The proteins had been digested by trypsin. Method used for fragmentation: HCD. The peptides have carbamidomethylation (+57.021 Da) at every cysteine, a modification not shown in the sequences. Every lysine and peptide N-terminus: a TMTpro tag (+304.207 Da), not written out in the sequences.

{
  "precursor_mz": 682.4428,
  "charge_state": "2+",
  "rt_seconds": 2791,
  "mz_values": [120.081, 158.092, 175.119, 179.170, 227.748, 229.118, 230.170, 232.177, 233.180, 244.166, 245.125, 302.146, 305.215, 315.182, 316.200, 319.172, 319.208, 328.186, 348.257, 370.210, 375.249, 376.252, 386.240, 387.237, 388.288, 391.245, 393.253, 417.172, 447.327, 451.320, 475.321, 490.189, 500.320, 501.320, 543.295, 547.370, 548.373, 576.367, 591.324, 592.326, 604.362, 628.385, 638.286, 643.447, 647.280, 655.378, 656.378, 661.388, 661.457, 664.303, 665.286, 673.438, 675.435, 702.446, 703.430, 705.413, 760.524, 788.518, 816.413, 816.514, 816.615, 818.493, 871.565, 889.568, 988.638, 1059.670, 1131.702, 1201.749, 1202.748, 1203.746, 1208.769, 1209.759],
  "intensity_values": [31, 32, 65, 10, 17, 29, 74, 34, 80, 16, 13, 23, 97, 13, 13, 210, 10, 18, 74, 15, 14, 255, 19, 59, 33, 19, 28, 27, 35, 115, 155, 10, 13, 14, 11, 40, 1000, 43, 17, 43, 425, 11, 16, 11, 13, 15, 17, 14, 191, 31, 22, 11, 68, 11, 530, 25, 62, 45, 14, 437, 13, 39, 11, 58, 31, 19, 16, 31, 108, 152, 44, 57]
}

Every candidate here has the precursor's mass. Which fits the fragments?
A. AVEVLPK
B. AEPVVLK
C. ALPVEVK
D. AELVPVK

A, that is, AVEVLPK. Looking at matched b and y ions, we get 11 for A, 3 for B, 3 for C and 3 for D.

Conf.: near certain
Peak assignments: internal VE (229.118), tag ion (305.215), internal VEV (328.186), a1 (348.257), b1 (376.252), a2 (447.327), y1 (451.320), b2 (475.321), y2 (548.373), a3 (576.367), b3 (604.362), y3-H2O (643.447), y3 (661.457), p-H2O++ (673.438), a4 (675.435), b4 (703.430), y4 (760.524), a5 (788.518), b5 (816.514), y5-H2O (871.565), y5 (889.568), y6 (988.638)